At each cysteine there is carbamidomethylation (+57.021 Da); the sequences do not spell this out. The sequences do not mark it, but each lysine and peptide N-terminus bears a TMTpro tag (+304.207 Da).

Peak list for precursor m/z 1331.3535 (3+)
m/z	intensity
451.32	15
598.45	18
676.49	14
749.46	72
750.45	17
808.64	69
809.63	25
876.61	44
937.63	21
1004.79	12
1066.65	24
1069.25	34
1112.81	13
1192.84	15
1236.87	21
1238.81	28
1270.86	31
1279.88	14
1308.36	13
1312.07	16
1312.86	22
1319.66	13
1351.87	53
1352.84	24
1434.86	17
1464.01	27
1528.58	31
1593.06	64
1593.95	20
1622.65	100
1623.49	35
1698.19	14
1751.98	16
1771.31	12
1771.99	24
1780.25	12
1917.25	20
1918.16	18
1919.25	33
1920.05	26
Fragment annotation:
- y1, 451.32
- y2, 598.45
- y4, 808.64
- y5, 937.63
- y6, 1066.65
- y8, 1236.87
- y10, 1434.86
- y24++, 1622.65
- y27++, 1780.25
- b4, 749.46
- b6, 1238.81
- b7, 1351.87
- b7++, 676.49
- b11, 1751.98
- b11++, 876.61
- b13++, 1004.79
- b14++, 1069.25
- b15++, 1112.81
- b16++, 1192.84
- b18++, 1279.88
- b22++, 1464.01
- b23++, 1528.58
- b24++, 1593.06
- b26++, 1698.19
- b18-H2O++, 1270.86
- b4 isotope, 750.45
- y4 isotope, 809.63
- b7 isotope, 1352.84
Call: ESIDGKLPSTDQQESCSSTPGLEEPLFK, probability 99%
Elemental formula: C154[13C]21H282N36[15N]6O60S | Error: -4.2 ppm | Matched intensity: 77% | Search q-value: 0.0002 | From protein: Golgin subfamily B member 1 (GOLGB1, Q14789) | Protein positions: 1242-1269 | Taxon: Homo sapiens | Precursor neutral mass: 3991.039 Da | Residues the ladder does not order: S2-D4, G5-K6, P8-D11, T19-P20, G21-L22, P25-L26

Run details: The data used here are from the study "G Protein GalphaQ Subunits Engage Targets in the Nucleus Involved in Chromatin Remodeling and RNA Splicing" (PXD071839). This one is from Homo sapiens. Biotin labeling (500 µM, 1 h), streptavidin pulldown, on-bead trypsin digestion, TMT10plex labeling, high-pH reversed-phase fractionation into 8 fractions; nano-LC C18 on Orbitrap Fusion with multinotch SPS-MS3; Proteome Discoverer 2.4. Sample conditions: strain: HEK293A; material: cells; extract: streptavidin pulldown of biotinylated proteins; multiplexed conditions: Galphaq(Q209L)-TurboID, Galphaq(wild type)-TurboID, TurboID-CaaX control. Enzyme: trypsin. Which instrument and fragmentation? Orbitrap Fusion and CID. Fragments were measured at unit resolution, so match them within 0.5 m/z.